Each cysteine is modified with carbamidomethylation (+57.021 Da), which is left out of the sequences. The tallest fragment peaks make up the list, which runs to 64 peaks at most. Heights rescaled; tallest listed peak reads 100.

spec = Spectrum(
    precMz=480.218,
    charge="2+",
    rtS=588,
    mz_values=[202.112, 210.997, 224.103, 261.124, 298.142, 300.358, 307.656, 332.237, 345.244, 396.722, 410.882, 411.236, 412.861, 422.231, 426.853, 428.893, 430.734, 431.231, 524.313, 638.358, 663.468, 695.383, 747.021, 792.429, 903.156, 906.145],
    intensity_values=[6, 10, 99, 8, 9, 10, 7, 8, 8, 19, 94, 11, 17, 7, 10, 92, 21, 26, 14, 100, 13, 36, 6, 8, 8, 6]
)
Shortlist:
#1 S(+79.97)PGNLTER(+6.02) [near certain, 99%]
Molecular formula: C29[13C]6H61N12O17P
Calculated monoisotopic mass: 958.4217 Da
Source protein: Sharpin (SHARPIN, Q9H0F6)
Protein's organism: Homo sapiens
Order not fixed by the main ion series: T6-R8
What each peak is: y3 411.24, y4 524.31, y5 638.36, y6 695.38, y7 792.43, y7^2 396.72, b3-98 224.10, parent-98^2 431.23

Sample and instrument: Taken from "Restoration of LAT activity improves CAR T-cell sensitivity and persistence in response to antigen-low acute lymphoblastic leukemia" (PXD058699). Sample organism: Homo sapiens. Experimental condition: strain: Jurkat (CD22BBz CAR clone) co-incubated with NALM6; material: cells; time: 15 min co-incubation; extract: phosphopeptides (TiO2 and Fe-NTA enrichment); fraction: high pH fraction 6. The sample was digested using trypsin. The instrument was Q Exactive HF-X, and the fragmentation method was HCD.